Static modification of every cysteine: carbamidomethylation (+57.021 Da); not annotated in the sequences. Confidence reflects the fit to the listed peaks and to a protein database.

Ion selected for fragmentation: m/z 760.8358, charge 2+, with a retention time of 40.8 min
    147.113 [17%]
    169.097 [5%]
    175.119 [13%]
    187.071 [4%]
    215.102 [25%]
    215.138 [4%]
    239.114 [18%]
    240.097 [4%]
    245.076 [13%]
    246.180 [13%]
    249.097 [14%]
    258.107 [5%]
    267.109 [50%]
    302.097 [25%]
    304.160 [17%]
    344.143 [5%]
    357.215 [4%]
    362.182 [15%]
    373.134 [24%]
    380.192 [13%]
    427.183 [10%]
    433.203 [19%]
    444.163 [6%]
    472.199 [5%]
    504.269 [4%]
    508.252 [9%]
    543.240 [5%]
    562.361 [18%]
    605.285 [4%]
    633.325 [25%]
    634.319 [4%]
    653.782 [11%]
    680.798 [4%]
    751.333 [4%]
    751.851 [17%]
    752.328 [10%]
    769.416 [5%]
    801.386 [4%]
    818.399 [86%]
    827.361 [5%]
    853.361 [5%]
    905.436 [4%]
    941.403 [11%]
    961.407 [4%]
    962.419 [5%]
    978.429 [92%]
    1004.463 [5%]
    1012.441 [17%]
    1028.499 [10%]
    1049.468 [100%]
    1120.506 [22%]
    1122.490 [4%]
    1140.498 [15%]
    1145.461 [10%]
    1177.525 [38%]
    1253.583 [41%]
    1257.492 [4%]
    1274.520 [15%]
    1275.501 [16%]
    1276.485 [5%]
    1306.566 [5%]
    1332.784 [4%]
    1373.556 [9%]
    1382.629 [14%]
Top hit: VDEGAACGQSLEER
Probability correct: 99%
Mods: only the fixed ones | Matched intensity: 56% | Bonds covered: 10 of 13 | Protein: Cytoplasmic tRNA 2-thiolation protein 2 (CTU2, Q2VPK5) | Species: Homo sapiens | Order taken from the database: V1-D2, G8-Q9, S10-L11
Peaks accounted for: y1 (175.12), y2 (304.16), y3 (433.20), y5 (633.33), y7 (818.40), y8 (978.43), y9 (1049.47), y10 (1120.51), y11 (1177.53), y12 (1306.57), y12++ (653.78), b2 (215.10), b3 (344.14), b5 (472.20), b6 (543.24), y8-NH3 (961.41), parent-NH3++ (752.33), int EG (187.07), int EGA-H2O (240.10), int DE (245.08), int EGA (258.11), int DEG (302.10), int DEGA (373.13)

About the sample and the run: Species of origin: Homo sapiens. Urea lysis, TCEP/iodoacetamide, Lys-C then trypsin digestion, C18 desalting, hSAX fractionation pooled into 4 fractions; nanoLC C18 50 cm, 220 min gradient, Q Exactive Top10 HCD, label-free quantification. MS/MS fragmentation: HCD.